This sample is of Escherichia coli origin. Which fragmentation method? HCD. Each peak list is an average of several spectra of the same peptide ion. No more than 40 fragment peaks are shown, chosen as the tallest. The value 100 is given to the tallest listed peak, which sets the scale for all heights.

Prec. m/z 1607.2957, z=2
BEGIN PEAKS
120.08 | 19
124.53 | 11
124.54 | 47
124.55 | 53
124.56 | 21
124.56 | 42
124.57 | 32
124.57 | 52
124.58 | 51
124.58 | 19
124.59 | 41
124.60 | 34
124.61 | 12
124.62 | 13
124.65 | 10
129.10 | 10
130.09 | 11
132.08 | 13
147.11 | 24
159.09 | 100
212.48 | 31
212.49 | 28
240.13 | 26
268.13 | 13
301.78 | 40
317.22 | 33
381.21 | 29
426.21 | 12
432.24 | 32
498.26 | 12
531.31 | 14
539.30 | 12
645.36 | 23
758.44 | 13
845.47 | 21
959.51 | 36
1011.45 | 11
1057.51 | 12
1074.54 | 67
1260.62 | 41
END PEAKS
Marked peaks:
147.11 → y1 +K
317.22 → y3 +GI
432.24 → y4 +D
531.31 → y5 +V
645.36 → y6 +N
758.44 → y7 +L
845.47 → y8 +S
959.51 → y9 +N
1074.54 → y10 +D
1260.62 → y11 +W
129.10 → y1-H2O
130.09 → y1-NH3
1057.51 → y10-NH3
120.08 → imm F
159.09 → imm W
Suggested sequence: EFT(ph)FNGIRQLNRNGLLWDNSLNVDGIK
Assignment confidence: fairly high, 90%
PTMs: phosphorylation on T3
Calculated monoisotopic mass: 3212.5768 Da
Cleavages seen: 10 of 26
Residues whose order the peaks leave open: E1-L16, G25-I26